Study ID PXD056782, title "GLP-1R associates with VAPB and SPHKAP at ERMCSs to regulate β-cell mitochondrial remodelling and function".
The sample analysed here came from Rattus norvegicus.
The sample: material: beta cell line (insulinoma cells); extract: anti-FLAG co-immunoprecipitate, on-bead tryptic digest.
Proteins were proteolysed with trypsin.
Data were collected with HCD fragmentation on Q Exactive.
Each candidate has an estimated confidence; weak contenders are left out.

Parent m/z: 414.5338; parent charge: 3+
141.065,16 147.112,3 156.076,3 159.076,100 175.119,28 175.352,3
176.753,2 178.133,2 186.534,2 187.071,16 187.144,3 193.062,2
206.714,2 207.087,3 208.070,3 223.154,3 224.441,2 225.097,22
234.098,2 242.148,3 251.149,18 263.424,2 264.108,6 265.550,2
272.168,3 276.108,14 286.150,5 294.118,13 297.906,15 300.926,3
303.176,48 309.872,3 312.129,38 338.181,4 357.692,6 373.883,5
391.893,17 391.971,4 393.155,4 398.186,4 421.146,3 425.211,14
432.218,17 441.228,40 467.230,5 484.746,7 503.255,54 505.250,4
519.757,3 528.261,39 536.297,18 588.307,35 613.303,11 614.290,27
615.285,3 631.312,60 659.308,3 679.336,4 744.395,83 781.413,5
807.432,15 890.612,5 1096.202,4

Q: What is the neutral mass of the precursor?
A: Take the m/z, subtract 1.00728, multiply what remains by 3, and you get 1240.580 Da.

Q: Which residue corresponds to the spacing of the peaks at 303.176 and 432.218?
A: The gap amounts to 129.042; the matching residue is glutamate (E) at residue mass 129.043.

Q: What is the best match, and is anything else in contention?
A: DASSHLQAEQR
Probability correct: 0.99
Not ruled out: none close

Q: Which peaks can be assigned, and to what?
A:
- 159.08: a2
- 744.40: y6
- 631.31: y5
- 503.26: y4
- 303.18: y2
- 441.23: y7^2
- 528.26: y9^2
- 312.13: SSH internal
- 175.12: y1
- 614.29: y5-NH3
- 225.10: SH internal
- 251.15: HL internal
- 432.22: y3
- 187.07: b2
- 425.21: SSHL internal
- 294.12: SSH-H2O internal
- 613.30: y5-H2O
- 484.75: y8^2
- 286.15: y2-NH3
- 338.18: SHL internal
- 242.15: LQ internal
- 207.09: SH-H2O internal
- 223.15: HL-CO internal

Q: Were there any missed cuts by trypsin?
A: No, none.

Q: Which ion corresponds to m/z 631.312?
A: m/z 631.312 = y5; the last 5 residues (QAEQR), charge 1+.

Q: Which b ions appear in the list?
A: b2.